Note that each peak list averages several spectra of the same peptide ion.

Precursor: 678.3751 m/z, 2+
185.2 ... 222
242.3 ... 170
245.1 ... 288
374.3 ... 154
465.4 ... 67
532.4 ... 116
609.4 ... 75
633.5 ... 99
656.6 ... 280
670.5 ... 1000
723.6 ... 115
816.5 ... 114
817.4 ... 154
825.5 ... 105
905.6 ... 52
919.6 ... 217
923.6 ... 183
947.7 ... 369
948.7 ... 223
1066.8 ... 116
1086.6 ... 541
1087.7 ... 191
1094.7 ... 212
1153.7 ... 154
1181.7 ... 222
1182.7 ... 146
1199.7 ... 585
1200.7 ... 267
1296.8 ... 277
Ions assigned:
609.4	y5+
723.6	y6+
923.6	y8+
1086.6	y9+
1199.7	y10+
532.4	b4+
633.5	b5+
374.3	b6++
947.7	b8+
1094.7	b9+
1181.7	b10+
905.6	y8-H2O+
816.5	b7-H2O+
817.4	b7-NH3+
465.4	b8-H2O++
242.3	a2+
919.6	a8+
1153.7	a10+
948.7	b8+ iso1
1087.7	y9+ iso1
1200.7	y10+ iso1
Proposed peptide: RIYVTNSLFSR (0.99)
Calculated mass: 1354.7357 Da

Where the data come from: Derived from Zea mays. The technique used to fragment the peptides was HCD. Low-resolution MS/MS; allow 0.5 m/z on fragment masses.